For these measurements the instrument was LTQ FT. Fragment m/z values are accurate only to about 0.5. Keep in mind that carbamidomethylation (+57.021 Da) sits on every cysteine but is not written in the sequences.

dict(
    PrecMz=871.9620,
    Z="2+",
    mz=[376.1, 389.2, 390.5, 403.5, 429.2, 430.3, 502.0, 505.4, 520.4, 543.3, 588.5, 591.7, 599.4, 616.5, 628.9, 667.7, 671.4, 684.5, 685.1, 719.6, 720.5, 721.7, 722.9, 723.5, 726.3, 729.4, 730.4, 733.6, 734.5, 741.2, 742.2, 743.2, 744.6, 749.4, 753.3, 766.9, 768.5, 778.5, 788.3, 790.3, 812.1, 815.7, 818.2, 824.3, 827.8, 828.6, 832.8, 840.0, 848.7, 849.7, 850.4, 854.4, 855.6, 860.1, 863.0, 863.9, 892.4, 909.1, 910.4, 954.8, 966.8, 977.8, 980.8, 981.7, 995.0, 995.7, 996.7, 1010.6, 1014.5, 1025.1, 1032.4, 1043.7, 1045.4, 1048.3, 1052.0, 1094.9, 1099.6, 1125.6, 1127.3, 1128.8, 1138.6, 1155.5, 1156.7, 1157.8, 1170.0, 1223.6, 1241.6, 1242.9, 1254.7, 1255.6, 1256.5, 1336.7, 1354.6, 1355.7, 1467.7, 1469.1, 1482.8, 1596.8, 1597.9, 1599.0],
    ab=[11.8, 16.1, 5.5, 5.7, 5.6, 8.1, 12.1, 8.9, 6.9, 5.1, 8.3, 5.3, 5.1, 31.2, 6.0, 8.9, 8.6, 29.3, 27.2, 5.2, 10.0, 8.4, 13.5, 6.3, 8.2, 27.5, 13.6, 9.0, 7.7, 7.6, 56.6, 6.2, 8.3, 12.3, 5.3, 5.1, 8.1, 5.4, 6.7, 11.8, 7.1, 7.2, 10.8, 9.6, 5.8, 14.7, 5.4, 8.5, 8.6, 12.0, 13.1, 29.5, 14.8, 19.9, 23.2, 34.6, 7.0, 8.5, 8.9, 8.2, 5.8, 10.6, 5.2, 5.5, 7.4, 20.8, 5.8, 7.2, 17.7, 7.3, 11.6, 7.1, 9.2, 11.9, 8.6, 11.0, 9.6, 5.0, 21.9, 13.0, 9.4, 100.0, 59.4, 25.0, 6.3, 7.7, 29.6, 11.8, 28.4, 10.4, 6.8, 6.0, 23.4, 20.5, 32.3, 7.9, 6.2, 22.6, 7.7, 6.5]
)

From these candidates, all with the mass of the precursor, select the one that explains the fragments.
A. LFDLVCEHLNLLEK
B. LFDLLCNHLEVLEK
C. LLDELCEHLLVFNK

Answer: A

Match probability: 0.99
Fragment ions: 1155.5 [y9+] | 1156.7 [y9+ 13C] | 742.2 [y12++] | 863.9 [prec-NH3++] | 1467.7 [b12+] | 616.5 [y5+] | 1241.6 [b10+] | 684.5 [y11++] | 1254.7 [y10+] | 729.4 [y6+] | 1354.6 [b11+] | 863.0 [prec-H2O++] | 1596.8 [b13+] | 1355.7 [b11+ 13C] | 1014.5 [b8+] | 389.2 [y3+] | 376.1 [b3+] | 1255.6 [y10+ 13C] | 1138.6 [y9-NH3+] | 588.5 [b5+] | 1223.6 [b10-H2O+] | 1597.9 [b13+ 13C] | 1482.8 [y12+] | 1336.7 [b11-H2O+] | 599.4 [y5-NH3+]